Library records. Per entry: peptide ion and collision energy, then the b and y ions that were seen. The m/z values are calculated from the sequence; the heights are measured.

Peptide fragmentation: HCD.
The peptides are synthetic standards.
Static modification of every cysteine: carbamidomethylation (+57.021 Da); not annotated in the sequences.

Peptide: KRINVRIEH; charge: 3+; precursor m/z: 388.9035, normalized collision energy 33
156.077=100 "y(1)"
285.119=4 "y(2)"
285.203=5 "b(2)"
384.254=25 "b(6)++"
398.203=4 "y(3)"
440.754=3 "y(7)++"
440.796=7 "b(7)++"
505.317=46 "b(8)++"
512.330=5 "b(4)"
518.804=3 "y(8)++"
554.305=3 "y(4)"
611.399=4 "b(5)"
653.373=2 "y(5)"
767.416=5 "y(6)"

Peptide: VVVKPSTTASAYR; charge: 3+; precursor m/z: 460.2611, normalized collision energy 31
175.119=10 "y(1)"
199.144=43 "b(2)"
248.629=4 "y(4)++"
284.148=1 "y(5)++"
298.213=4 "b(3)"
338.182=13 "y(2)"
409.219=21 "y(3)"
477.238=33 "y(9)++"
496.251=83 "y(4)"
541.285=28 "y(10)++"
567.289=57 "y(5)"
590.820=6 "y(11)++"
610.392=3 "b(6)"
640.354=4 "y(12)++"
668.336=24 "y(6)"
711.440=7 "b(7)"
769.384=10 "y(7)"
812.488=5 "b(8)"
856.416=13 "y(8)"
883.525=1 "b(9)"
953.469=100 "y(9)"
1081.564=1 "y(10)"

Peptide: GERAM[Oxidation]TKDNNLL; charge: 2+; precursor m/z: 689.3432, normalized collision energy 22
510.232=6 "b(9)++"
561.245=6 "b(5)"
567.254=10 "b(10)++"
596.311=7 "y(10)++"
623.796=100 "b(11)++"
662.293=7 "b(6)"
790.388=13 "b(7)"
905.415=7 "b(8)"

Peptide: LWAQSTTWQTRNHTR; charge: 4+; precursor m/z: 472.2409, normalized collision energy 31
175.119=13 "y(1)"
207.116=2 "y(3)++"
262.144=5 "y(6)+++"
276.167=3 "y(2)"
300.171=30 "b(2)"
342.188=2 "y(5)++"
366.857=2 "y(8)+++"
371.208=8 "b(3)"
392.712=15 "y(6)++"
400.539=4 "y(9)+++"
413.226=4 "y(3)"
434.222=7 "y(10)+++"
456.742=49 "y(7)++"
463.232=4 "y(11)+++"
499.266=5 "b(4)"
505.919=3 "y(12)+++"
527.268=5 "y(4)"
549.781=97 "y(8)++"
571.281=10 "b(14)+++"
600.305=100 "y(9)++"
650.829=34 "y(10)++"
683.370=6 "y(5)"
687.346=1 "b(6)"
694.345=90 "y(11)++"
758.374=18 "y(12)++"
793.893=12 "y(13)++"

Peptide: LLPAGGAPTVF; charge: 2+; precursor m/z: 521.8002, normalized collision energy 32
166.086=100 "y(1)"
227.175=16 "b(2)"
265.155=16 "y(2)"
324.228=7 "b(3)"
463.255=14 "y(4)"
580.345=19 "b(7)"
778.446=6 "b(9)"

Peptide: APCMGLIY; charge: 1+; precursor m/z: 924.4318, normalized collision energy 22
169.097=1 "b(2)"
295.165=1 "y(2)"
329.128=6 "b(3)"
460.168=9 "b(4)"
517.190=7 "b(5)"
596.311=2 "y(5)"
630.274=58 "b(6)"
743.358=100 "b(7)"
756.342=5 "y(6)"
853.395=4 "y(7)"

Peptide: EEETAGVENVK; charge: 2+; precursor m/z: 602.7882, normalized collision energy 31
147.113=11 "y(1)"
246.181=6 "y(2)"
259.092=21 "b(2)"
358.701=3 "y(7)++"
360.224=10 "y(3)"
388.135=6 "b(3)"
409.224=2 "y(8)++"
489.183=1 "b(4)"
489.267=30 "y(4)"
588.335=11 "y(5)"
645.357=100 "y(6)"
716.394=58 "y(7)"
817.441=42 "y(8)"
946.484=28 "y(9)"
1075.527=2 "y(10)"